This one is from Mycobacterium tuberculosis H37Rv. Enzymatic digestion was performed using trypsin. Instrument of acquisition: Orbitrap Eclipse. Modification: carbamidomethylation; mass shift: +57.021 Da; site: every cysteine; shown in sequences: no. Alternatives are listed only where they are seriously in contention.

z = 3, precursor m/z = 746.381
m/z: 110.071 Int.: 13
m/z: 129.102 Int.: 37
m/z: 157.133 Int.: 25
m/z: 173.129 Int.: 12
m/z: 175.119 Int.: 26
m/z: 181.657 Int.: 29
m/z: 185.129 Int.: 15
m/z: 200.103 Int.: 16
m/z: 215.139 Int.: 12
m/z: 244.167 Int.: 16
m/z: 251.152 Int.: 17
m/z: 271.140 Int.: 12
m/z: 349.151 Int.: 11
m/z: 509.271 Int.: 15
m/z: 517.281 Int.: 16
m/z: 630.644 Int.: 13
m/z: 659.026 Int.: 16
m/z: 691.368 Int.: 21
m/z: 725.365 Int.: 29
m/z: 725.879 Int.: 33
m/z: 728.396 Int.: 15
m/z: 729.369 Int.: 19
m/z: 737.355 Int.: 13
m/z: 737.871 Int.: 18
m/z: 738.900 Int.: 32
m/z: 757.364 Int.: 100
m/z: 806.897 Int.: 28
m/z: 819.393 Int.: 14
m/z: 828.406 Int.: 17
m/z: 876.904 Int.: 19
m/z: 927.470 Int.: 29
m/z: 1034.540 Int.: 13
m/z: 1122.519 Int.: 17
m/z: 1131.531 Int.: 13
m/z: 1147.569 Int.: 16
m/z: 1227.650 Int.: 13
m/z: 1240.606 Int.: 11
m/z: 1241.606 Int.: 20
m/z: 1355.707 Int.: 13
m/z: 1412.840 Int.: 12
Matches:
* AIAQAAVVPADVGM[Oxidation]VEGHGTATR, 90%
Mods: oxidation on M14
Molecular formula: C94H157N29O32S
Calculated monoisotopic mass: 2236.1270 Da
Bonds covered: 7 of 22
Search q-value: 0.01
Source protein: Polyketide synthetase MbtC (Polyketide synthase) (mbtC, P71718)
Protein's organism: Mycobacterium tuberculosis
Order taken from the database: A1-I2, A3-V7, P9-V12, G13-M14, E16-T22
Marked peaks: 757.364 [y15^2], 927.470 [y9], 725.365 [y15-64^2], 806.897 [y16^2], 175.119 [y1], 157.133 [a2], 828.406 [y8], 509.271 [b6-17], 185.129 [b2], 1131.531 [y11], 110.071 [H immonium], 271.140 [internal-AQA]